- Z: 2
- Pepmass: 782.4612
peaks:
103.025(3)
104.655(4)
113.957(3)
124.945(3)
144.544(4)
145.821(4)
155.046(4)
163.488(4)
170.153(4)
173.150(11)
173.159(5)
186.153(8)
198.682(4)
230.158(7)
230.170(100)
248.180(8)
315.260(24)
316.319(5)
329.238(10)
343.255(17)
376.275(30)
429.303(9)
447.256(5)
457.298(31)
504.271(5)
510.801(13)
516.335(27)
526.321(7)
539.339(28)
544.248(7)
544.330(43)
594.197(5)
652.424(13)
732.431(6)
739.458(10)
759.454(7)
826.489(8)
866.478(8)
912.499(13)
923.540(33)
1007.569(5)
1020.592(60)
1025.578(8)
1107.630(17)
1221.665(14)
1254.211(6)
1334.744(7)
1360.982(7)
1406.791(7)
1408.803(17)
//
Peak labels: 376.275 y1 | 539.339 y2 | 652.424 y3 | 739.458 y4 | 826.489 y5 | 923.540 y6 | 1020.592 y7 | 510.801 y7^2 | 1107.630 y8 | 1221.665 y9 | 343.255 b1 | 457.298 b2 | 544.330 b3 | 912.499 b7 | 1025.578 b8 | 526.321 b3-H2O | 1007.569 b8-H2O | 315.260 a1 | 429.303 a2 | 516.335 a3 | 230.170 cleaved tag
Call: (+229.16)-LNSPPSSIYK(+229.16)
Assignment confidence: 0.99
Theoretical neutral mass: 1562.9074 Da
Share of listed intensity explained: 74%
Organism: Canis lupus
Precursor neutral mass: 1562.908 Da
Order not shown by the fragments: none

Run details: Sample from Canis lupus familiaris. Conditions of this sample: strain: MDCK-II. Cleaved with trypsin. The instrument used was Orbitrap Fusion Lumos.